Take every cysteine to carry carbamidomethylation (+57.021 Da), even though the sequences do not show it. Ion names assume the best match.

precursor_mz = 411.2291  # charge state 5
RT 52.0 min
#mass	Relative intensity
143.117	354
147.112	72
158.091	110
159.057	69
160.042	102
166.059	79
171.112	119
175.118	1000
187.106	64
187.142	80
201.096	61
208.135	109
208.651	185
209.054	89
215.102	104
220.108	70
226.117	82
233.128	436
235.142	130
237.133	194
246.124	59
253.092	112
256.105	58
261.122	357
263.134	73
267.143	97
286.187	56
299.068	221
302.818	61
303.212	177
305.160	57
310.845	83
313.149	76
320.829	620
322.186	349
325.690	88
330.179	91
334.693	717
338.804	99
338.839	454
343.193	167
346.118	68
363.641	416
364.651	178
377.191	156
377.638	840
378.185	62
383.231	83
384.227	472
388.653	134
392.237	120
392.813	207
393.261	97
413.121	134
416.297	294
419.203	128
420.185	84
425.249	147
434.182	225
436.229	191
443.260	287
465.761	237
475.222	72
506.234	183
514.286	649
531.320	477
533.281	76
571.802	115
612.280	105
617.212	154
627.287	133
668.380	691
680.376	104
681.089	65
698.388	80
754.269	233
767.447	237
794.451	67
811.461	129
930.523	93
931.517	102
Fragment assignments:
175.118	y1
303.212	y2
416.297	y3
208.651	y3++
531.320	y4
668.380	y5
334.693	y5++
767.447	y6
384.227	y6++
930.523	y7
465.761	y7++
310.845	y7+++
514.286	y8++
343.193	y8+++
571.802	y9++
330.179	b3
443.260	b4
698.388	b7
811.461	b8
158.091	y1-NH3
286.187	y2-NH3
325.690	y5-H2O++
313.149	b3-NH3
425.249	b4-H2O
680.376	b7-H2O
143.117	internal GI-CO
171.112	internal GI
187.106	internal VD-CO
215.102	internal VD
233.128	internal PY-CO
237.133	internal VH
253.092	internal HD
261.122	internal PY
Peptide: SNKLPTGIVDPYVHDLKR (99%)
Modifications: none; Elemental formula: C92H150N26O27; Calculated monoisotopic mass: 2051.1164 Da; Precursor error: -3.5 ppm; Explained intensity: 53%; Bond coverage: 13 of 17; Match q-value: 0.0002; Residues the ladder does not order: S1-K3, P5-G7
Likely co-fragmented peptide: HCDFGHIIEPNFR (4+, m/z 411.19): y2 322.186, b3 413.121, y3 436.229, y4 533.281, b5 617.212, b6 754.269

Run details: The sample was sourced from Nitrospira moscoviensis. Proteolysis was carried out with trypsin. Which instrument? Q Exactive.